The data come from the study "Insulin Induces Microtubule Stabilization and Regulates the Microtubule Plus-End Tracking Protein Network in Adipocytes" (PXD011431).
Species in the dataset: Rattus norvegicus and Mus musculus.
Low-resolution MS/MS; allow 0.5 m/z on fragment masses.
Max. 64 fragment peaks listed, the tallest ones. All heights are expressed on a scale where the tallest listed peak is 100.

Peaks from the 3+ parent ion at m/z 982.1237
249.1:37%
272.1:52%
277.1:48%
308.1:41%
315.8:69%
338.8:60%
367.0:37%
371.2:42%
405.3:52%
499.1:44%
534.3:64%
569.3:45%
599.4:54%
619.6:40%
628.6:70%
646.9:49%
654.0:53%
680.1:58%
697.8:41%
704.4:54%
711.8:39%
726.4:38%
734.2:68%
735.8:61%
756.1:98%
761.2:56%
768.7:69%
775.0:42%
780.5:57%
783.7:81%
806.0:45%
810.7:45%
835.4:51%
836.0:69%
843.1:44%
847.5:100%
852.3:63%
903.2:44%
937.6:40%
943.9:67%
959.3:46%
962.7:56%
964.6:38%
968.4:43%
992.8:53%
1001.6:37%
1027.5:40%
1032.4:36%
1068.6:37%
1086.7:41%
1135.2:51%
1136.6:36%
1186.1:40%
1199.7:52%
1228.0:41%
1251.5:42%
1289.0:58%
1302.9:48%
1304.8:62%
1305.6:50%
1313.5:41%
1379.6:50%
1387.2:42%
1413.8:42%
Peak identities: -
Interpretation: none found